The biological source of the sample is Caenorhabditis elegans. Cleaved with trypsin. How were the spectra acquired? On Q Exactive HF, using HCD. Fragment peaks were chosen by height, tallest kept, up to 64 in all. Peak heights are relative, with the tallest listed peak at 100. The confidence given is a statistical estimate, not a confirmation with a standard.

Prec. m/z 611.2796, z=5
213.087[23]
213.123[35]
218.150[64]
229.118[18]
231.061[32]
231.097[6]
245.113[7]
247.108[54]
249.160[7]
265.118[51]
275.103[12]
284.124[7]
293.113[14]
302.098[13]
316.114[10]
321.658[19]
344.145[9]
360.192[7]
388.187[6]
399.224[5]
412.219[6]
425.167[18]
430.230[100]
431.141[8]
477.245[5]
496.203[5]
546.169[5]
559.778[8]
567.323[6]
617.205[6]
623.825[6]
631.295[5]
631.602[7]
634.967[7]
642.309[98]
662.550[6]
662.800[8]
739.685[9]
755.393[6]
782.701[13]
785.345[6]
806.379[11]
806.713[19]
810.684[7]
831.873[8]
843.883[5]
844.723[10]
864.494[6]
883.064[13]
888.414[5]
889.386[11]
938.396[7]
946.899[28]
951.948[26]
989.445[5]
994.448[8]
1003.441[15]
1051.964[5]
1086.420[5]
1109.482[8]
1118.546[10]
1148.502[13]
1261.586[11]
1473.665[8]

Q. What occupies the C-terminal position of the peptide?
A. Lysine, K.

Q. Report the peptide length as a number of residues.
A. Residues: 26.

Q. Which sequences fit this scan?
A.
#1 EYIDDAEDAKPEDWEKPEHIPDPDAK | 0.99

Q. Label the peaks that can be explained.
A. [(430.230, "y4"), (642.309, "y6"), (218.150, "y2"), (265.118, "a2"), (231.061, "int(DD)"), (951.948, "y16++"), (213.087, "int(PD)"), (321.658, "y6++"), (806.713, "y21+++ isotope"), (425.167, "int(PDPD)"), (229.118, "int(ID)"), (293.113, "b2"), (302.098, "int(DDA)"), (883.064, "y23+++"), (782.701, "y20+++"), (275.103, "b2-H2O"), (806.379, "y21+++"), (1118.546, "y10"), (844.723, "y22+++"), (316.114, "int(DAE)"), (739.685, "y19+++"), (344.145, "int(IDD)"), (431.141, "int(DDAE)"), (559.778, "y10++"), (634.967, "y16+++"), (284.124, "int(PDA)"), (388.187, "b3-H2O"), (412.219, "y4-H2O"), (785.345, "int(PEDWEK)"), (623.825, "y11++"), (755.393, "y7"), (496.203, "int(PDPDA)"), (477.245, "int(PEHI)")]

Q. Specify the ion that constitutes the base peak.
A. The ion y4 accounts for m/z 430.230: the last 4 residues (PDAK), charge 1+.

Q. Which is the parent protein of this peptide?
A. Calreticulin (crt-1, P27798), residues 218 to 243.